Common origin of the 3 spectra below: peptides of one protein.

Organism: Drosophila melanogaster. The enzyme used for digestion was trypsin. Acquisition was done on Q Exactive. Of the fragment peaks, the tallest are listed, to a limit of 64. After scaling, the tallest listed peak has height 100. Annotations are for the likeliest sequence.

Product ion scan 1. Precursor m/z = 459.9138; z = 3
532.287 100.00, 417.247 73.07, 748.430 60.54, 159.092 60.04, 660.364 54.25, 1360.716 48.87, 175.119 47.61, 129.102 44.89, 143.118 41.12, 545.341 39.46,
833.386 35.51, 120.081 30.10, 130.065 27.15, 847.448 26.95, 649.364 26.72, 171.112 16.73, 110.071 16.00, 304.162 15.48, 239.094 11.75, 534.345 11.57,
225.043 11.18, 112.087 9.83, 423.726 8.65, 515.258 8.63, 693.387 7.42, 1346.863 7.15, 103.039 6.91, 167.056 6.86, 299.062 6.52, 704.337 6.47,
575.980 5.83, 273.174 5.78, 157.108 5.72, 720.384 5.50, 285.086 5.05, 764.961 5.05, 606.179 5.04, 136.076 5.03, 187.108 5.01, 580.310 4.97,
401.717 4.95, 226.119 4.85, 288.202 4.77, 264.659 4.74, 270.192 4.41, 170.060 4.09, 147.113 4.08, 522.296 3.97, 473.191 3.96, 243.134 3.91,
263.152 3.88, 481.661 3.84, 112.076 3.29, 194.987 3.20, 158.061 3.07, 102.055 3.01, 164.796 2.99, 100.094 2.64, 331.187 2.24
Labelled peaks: 175.12 = y1; 304.16 = y2; 417.25 = y3; 545.34 = y4; 273.17 = y4²⁺; 660.36 = y5; 423.73 = y6²⁺; 270.19 = b2; 532.29 = b4; 833.39 = b6; 157.11 = y1-H2O; 264.66 = y4-NH3²⁺; 515.26 = b4-NH3; 243.13 = int LE; 102.06 = Imm-E; 112.09 = Imm-R-NH3; 120.08 = Imm-F; 159.09 = Imm-W
Peptide: RIFDWDKLER (0.99)

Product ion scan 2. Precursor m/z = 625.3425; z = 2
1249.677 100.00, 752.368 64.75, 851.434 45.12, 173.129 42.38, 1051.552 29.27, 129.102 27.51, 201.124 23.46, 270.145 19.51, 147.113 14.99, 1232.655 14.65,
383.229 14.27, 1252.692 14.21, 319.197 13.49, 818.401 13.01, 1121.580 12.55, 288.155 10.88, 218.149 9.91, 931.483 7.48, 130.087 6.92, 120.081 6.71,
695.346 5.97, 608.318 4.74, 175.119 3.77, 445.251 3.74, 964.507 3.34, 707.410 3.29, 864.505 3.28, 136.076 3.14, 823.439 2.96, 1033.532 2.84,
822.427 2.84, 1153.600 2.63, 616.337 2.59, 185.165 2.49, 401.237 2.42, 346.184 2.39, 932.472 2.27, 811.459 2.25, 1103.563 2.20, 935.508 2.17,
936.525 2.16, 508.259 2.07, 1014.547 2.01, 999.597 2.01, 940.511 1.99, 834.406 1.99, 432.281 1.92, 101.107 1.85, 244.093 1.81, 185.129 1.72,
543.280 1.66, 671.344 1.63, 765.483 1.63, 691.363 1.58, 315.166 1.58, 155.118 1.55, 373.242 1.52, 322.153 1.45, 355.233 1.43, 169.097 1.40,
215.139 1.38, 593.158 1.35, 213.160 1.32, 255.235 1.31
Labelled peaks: 147.11 = y1; 218.15 = y2; 319.20 = y3; 432.28 = y4; 707.41 = y6; 822.43 = y7; 935.51 = y8; 1121.58 = y10; 315.17 = b3; 543.28 = b5; 671.34 = b6; 818.40 = b7; 931.48 = b8; 1103.56 = b10; 129.10 = y1-H2O; 130.09 = y1-NH3; 201.12 = y2-NH3; 169.10 = b2-NH3; 508.26 = b9-NH3²⁺; 101.11 = a1; 616.34 = precursor-H2O²⁺; 1249.68 = precursor; 120.08 = Imm-F
Peptide: KGELDQFITAK (0.99)

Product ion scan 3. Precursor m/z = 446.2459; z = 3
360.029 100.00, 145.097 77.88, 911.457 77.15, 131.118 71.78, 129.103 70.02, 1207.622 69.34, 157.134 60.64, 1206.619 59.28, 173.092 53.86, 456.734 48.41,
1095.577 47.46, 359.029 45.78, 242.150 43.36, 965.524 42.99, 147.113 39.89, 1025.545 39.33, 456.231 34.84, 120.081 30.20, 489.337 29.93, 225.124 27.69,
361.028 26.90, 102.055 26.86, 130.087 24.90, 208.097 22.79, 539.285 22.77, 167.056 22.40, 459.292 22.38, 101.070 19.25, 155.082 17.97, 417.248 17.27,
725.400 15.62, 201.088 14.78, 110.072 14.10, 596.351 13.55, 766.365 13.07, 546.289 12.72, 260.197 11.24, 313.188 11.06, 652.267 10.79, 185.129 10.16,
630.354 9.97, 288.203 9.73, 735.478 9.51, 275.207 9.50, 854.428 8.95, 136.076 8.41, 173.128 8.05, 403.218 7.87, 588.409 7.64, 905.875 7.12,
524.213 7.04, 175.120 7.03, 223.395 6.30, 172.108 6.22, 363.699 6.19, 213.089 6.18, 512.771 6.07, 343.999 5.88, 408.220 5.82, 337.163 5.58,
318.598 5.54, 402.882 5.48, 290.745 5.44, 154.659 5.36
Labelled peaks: 147.11 = y1; 260.20 = y2; 459.29 = y4; 596.35 = y5; 725.40 = y6; 854.43 = y7; 911.46 = y8; 456.23 = y8²⁺; 512.77 = y9²⁺; 1095.58 = y10; 242.15 = b2; 313.19 = b3; 129.10 = y1-H2O; 130.09 = y1-NH3; 539.29 = y10-H2O²⁺; 1206.62 = y11-NH3; 225.12 = b2-NH3; 337.16 = int HAQ; 101.07 = Imm-Q; 102.06 = Imm-E; 110.07 = Imm-H; 1207.62 = y11-NH3+i
Peptide: LQALGEEHAQIK (0.99)

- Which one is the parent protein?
  AT05261p (CG31652, Q58CJ1).